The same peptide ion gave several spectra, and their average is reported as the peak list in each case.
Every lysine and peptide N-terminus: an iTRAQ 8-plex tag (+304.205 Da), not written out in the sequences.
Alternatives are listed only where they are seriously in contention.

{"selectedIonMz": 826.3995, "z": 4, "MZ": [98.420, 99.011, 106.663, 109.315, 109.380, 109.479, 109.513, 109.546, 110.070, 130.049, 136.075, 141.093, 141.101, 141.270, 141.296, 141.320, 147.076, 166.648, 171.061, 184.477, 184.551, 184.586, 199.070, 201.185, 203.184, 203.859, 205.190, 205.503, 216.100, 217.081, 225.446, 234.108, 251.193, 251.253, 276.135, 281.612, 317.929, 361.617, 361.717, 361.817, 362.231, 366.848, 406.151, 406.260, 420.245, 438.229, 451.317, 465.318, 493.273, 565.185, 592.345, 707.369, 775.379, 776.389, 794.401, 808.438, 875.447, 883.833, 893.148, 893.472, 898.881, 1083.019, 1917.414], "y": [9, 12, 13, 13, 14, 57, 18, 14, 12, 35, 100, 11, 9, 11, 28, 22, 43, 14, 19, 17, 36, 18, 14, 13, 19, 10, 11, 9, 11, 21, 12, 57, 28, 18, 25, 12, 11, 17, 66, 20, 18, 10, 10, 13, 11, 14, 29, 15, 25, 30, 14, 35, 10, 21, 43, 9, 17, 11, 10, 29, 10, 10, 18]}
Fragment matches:
136.075	Imm-Y
234.108	y(2)
147.076	y(1)
794.401	b(5)
130.049	y(1)-NH3
707.369	b(4)
893.472	b(6)
493.273	b(2)
217.081	y(2)-NH3
776.389	b(5)-H2O
362.231	b(1)
592.345	b(3)
110.070	Imm-H
216.100	y(2)-H2O
Call: GMVDSVFQAPMGTGTHHAVLSSYEYVSQ
Match probability: 90%
Also possible: none
Mods: only the fixed ones
Theoretical neutral mass: 3301.5691 Da
Matched intensity: 35%
Cleavages seen: 8 of 27
From protein: Ribulose bisphosphate carboxylase/oxygenase activase, chloroplastic (RCA, P10896)
Protein positions: 90-117
Organism: Arabidopsis thaliana
Order taken from the database: F7-V26

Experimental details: Taxon: Arabidopsis thaliana. How were the ions fragmented? By HCD.